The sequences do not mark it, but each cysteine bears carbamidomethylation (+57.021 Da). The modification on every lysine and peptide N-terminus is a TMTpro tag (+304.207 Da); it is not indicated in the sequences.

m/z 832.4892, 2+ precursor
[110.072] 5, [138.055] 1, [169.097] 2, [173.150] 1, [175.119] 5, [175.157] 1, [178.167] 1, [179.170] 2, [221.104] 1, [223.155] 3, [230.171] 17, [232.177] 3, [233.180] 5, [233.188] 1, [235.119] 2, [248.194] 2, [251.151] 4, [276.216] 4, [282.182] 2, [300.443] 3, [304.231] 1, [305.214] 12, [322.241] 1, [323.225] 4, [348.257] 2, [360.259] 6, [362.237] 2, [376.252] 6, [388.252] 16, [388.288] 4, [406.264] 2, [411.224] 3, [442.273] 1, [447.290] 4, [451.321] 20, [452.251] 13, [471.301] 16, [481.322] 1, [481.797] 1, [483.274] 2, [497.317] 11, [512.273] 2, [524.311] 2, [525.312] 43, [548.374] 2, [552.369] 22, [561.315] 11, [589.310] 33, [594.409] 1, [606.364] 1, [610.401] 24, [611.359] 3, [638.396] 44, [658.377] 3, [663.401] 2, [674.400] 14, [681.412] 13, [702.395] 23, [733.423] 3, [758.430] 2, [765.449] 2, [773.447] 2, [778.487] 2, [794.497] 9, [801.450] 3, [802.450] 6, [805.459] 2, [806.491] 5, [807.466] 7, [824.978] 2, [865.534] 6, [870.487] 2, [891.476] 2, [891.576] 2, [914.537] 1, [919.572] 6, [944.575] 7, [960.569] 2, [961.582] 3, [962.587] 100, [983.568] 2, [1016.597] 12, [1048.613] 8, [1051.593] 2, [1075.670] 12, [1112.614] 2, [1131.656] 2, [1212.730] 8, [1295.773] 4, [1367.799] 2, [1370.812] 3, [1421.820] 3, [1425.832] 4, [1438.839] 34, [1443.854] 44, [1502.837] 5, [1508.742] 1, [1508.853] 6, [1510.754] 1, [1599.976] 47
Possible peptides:
#1 M[+15.9949]HLPALETK (almost certain)
PTMs: oxidation on M1 | Calculated mass: 1662.9624 Da | Bonds covered: 8 of 8 | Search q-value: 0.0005 | Protein's organism: Homo sapiens | Neutral mass: 1662.964 Da
Annotated peaks: 110.072 [imm H]; 282.182 [internal-LPA]; 305.214 [intact tag]; 411.224 [internal-PALE]; 451.321 [y1]; 452.251 [b1]; 481.797 [y6²⁺]; 512.273 [internal-PALET]; 525.312 [b2-CH4SO]; 552.369 [y2]; 561.315 [a2]; 589.310 [b2]; 638.396 [b3-CH4SO]; 663.401 [y3-H2O]; 674.400 [a3]; 681.412 [y3]; 702.395 [b3]; 794.497 [y4]; 806.491 [b5-CH4SO]; 865.534 [y5]; 870.487 [b5]; 919.572 [b6-CH4SO]; 944.575 [y6-H2O]; 962.587 [y6]; 983.568 [b6]; 1048.613 [b7-CH4SO]; 1075.670 [y7]; 1112.614 [b7]; 1212.730 [y8]

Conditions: Sample source (organism): Homo sapiens. Digestion protease: trypsin. Run on Q Exactive HF-X. Peaks come from MaxQuant's processed lists, in which most multiply charged fragments are given as 1+.